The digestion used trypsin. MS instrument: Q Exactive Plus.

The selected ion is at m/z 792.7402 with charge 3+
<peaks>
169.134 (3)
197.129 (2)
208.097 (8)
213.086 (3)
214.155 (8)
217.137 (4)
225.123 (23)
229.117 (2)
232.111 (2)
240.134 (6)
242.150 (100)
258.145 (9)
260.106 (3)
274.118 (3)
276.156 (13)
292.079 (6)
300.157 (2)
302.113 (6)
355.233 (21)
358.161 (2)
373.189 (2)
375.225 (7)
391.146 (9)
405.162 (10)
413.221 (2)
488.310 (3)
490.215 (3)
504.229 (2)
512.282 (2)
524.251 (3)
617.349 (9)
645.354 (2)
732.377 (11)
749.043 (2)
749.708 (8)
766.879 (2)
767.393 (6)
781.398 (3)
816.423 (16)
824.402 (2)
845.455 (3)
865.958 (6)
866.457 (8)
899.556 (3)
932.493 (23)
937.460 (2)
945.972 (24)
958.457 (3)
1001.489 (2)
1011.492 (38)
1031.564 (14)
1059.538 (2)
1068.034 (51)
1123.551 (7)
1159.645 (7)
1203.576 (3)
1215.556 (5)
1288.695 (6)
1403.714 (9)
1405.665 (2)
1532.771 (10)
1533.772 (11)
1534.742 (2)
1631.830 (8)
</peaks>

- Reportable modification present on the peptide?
  Yes, list carbamidomethylation on C5.

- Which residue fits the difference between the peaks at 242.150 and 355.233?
  Gap: 113.083 | Match: leucine or isoleucine (L/I) | Residue mass: 113.084

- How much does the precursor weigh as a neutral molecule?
  Using (m/z − 1.00728) × 3, the mass is 2375.199 Da.

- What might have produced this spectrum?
  LQIMC[Carbamidomethyl]VVEDEKVSIDELVEK
Chance of being right: 99%

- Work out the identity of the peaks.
  a2 = 214.155, b2-17 = 225.123, VE internal = 229.117, C[Carbamidomethyl]V-28 internal = 232.111, b2 = 242.150, y2-18 = 258.145, C[Carbamidomethyl]V internal = 260.106, y2 = 276.156, MC[Carbamidomethyl] internal = 292.079, b3 = 355.233, IDE internal = 358.161, QIM internal = 373.189, y3 = 375.225, MC[Carbamidomethyl]V internal = 391.146, IMC[Carbamidomethyl] internal = 405.162, y4 = 488.310, MC[Carbamidomethyl]VV internal = 490.215, IMC[Carbamidomethyl]V internal = 504.229, y5 = 617.349, y6 = 732.377, y13(2+) = 766.879, y14(2+) = 816.423, y7 = 845.455, y15(2+) = 865.958, y15(2+) M+1 = 866.457, y8 = 932.493, y16-17(2+) = 937.460, y16(2+) = 945.972, b17(2+) = 1001.489, y17(2+) = 1011.492, y9 = 1031.564, y18(2+) = 1068.034, y19-17(2+) = 1123.551, y10 = 1159.645, y11 = 1288.695, y12 = 1403.714, y13 = 1532.771, y13 M+1 = 1533.772, y14 = 1631.830

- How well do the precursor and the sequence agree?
  Theory gives m/z 792.7394; the error is then +1.0 ppm.

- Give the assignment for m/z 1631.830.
  Assignment for m/z 1631.830: y14, i.e. the last 14 residues (VEDEKVSIDELVEK), charge 1+.

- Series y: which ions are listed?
  y2, y3, y4, y5, y6, y7, y8, y9, y10, y11, y12, y13, y14, y15, y16, y17 and y18.